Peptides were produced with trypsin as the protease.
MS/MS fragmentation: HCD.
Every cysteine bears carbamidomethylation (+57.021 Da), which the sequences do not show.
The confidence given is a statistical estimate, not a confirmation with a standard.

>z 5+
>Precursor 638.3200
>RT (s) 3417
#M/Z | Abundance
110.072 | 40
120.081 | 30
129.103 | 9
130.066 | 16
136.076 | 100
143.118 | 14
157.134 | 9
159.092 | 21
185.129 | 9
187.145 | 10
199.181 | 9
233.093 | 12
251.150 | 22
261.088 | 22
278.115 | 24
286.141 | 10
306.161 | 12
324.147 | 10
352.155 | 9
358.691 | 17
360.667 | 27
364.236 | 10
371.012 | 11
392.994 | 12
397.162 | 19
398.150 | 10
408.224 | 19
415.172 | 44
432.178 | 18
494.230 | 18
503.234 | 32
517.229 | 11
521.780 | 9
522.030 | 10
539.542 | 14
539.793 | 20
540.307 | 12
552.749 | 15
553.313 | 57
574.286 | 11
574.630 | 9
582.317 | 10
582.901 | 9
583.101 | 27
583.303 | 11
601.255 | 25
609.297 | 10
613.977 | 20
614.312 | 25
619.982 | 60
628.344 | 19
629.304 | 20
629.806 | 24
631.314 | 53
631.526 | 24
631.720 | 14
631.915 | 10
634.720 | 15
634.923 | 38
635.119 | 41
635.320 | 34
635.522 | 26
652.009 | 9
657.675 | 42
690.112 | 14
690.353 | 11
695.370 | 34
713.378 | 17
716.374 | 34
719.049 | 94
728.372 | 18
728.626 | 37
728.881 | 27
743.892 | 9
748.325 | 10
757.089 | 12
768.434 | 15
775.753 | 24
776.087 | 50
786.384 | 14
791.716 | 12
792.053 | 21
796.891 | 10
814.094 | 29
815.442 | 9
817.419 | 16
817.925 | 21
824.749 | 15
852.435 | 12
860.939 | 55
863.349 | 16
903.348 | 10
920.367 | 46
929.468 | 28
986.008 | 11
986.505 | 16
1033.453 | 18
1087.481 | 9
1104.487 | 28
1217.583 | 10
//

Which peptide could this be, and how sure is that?
YNHWFDGLALLHSFTIRDGEVYYRSK - 99%

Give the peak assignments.
  136.076 imm. Y
  719.049 y18+++
  619.982 y15+++
  553.313 y4+
  860.939 y14++
  776.087 y20+++ iso1
  920.367 b7+
  415.172 b3+
  657.675 y16+++
  635.119 precursor-NH3^5 iso1
  110.072 imm. H
  634.923 precursor-NH3^5
  716.374 y5+
  695.370 y17+++
  635.320 precursor-NH3^5 iso2
  120.081 imm. F
  814.094 y21+++
  1104.487 b9+
  929.468 y15++
  583.101 y24^5 iso1
  635.522 precursor-NH3^5 iso3
  601.255 b4+
  775.753 y20+++
  278.115 b2+
  251.150 LH internal
  261.088 b2-NH3+
  159.092 imm. W
  817.925 y13++ iso1
  792.053 b20+++ iso1
  408.224 y6++
  397.162 b3-H2O+
  1033.453 b8+
  432.178 b6++
  358.691 y5++
  863.349 b6+
  817.419 y13++
  986.505 y16++ iso1
  634.720 precursor-H2O^5
  552.749 b9++
  824.749 b21+++
  791.716 b20+++
  852.435 y14-NH3++
  517.229 b8++
  574.286 y14+++
  986.008 y16++
  583.303 y24^5 iso2
  324.147 HW internal
  609.297 b10++
  398.150 b3-NH3+
  903.348 b7-NH3+
  1217.583 b10+
  364.236 LLH internal
  286.141 DGL internal
  748.325 b5+
  582.901 y24^5
  185.129 LA internal
  815.442 y6+
  743.892 y12++
  157.134 LA-CO internal
  129.103 y1-H2O+